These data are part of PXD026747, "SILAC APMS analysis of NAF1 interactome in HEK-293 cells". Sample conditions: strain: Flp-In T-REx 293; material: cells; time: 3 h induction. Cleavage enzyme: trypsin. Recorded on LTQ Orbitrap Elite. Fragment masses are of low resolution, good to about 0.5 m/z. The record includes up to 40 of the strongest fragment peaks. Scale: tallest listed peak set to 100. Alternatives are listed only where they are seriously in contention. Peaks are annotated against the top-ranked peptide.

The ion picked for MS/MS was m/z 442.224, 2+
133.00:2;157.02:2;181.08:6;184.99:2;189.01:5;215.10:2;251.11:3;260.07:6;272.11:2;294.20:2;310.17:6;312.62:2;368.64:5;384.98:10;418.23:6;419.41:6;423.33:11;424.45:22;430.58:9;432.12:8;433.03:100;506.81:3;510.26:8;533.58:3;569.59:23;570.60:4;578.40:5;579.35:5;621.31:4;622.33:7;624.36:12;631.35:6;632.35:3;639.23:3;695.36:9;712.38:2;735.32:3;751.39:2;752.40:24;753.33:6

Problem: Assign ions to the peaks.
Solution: y1 181.08 | y2 310.17 | y3 423.33 | y4 510.26 | y5 624.36 | y5++ 312.62 | y6 695.36 | y7 752.40 | b2 189.01 | b3 260.07 | y7-NH3 735.32 | prec-H2O++ 433.03 | y7 isotope 753.33

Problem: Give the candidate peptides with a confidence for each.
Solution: MGANSLER[Label:13C(6)]
Confidence: high, 99%

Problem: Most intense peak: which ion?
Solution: The ion observed at m/z 433.03 is prec-H2O++. It represents the whole peptide after loss of water.

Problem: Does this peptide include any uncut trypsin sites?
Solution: It has none.